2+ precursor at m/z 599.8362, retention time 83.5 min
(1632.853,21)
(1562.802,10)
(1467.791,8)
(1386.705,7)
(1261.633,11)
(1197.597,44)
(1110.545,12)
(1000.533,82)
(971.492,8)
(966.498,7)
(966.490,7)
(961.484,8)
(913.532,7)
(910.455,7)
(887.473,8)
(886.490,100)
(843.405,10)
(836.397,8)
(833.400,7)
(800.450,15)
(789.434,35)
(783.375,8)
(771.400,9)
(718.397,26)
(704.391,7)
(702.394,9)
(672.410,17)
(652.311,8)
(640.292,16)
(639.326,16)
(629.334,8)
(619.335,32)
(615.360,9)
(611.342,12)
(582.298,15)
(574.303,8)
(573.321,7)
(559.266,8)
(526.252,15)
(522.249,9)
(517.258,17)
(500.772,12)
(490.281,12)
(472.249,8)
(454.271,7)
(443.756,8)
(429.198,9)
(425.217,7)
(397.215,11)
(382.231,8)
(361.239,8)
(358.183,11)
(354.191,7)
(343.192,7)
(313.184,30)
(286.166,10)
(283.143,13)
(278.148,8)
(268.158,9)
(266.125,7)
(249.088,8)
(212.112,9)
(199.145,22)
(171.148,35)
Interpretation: VVNPAVEELTK - 0.99
PTMs: none
Elemental formula: C53H91N13O18
Monoisotopic mass: 1197.6605 Da
Matched intensity: 46%
Cleavages seen: 7 of 10
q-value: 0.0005
Precursor neutral mass: 1197.658 Da
Order not fixed by the main ion series: L9-K11
Identified fragments:
* 171.148 = a2
* 199.145 = b2
* 283.143 = int NPA
* 313.184 = b3
* 361.239 = y3
* 429.198 = int AVEE
* 443.756 = y8^2
* 490.281 = y4
* 500.772 = y9^2
* 526.252 = int PAVEE
* 619.335 = y5
* 718.397 = y6
* 789.434 = y7
* 886.490 = y8
* 1000.533 = y9

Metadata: Cleavage enzyme: trypsin. Recorded on TripleTOF 5600.